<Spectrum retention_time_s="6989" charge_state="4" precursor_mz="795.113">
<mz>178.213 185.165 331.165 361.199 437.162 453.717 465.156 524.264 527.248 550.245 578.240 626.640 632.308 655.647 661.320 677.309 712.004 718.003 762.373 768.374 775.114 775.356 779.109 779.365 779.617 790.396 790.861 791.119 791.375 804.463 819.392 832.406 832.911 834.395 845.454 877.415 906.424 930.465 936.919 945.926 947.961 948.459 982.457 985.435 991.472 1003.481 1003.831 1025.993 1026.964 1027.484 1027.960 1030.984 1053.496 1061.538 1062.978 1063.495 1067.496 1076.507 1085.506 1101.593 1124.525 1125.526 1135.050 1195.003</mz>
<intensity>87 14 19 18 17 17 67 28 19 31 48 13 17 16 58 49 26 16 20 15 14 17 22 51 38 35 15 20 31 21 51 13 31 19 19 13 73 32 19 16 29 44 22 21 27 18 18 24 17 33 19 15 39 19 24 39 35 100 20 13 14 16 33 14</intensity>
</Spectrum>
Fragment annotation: 331.165 y4²⁺, 361.199 y2, 437.162 a4, 453.717 y7²⁺, 465.156 b4, 524.264 y3, 527.248 y8²⁺, 550.245 a5, 578.240 b5, 661.320 y4, 677.309 b6, 762.373 y5, 790.396 b7, 790.861 precursor-NH3⁴⁺, 791.119 precursor-NH3⁴⁺ 13C, 791.375 precursor-NH3⁴⁺ 13C2, 819.392 y6, 834.395 y22³⁺, 877.415 b8, 906.424 y7, 930.465 b9-H2O, 936.919 b18-H2O²⁺, 945.926 b18²⁺, 948.459 b9, 985.435 y17²⁺, 1053.496 y8, 1061.538 b10, 1062.978 b20²⁺, 1124.525 y9, 1125.526 y9 13C
Assignment: C[+39.9949]SPHLVLSALM[+15.9949]SDNHGATYAFSGTHYWR
Confidence: 0.70
Neutral mass: 3176.423 Da

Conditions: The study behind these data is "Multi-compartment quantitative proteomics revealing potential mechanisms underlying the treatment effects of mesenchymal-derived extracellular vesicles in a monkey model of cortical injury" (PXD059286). This sample is of Macaca mulatta origin. The sample: material: depleted plasma; health: cortical injury of primary motor cortex; time: 14 days after injury (before second infusion). Protein digestion was performed with trypsin. Instrument used: Orbitrap Fusion Lumos. Fragmentation used: HCD.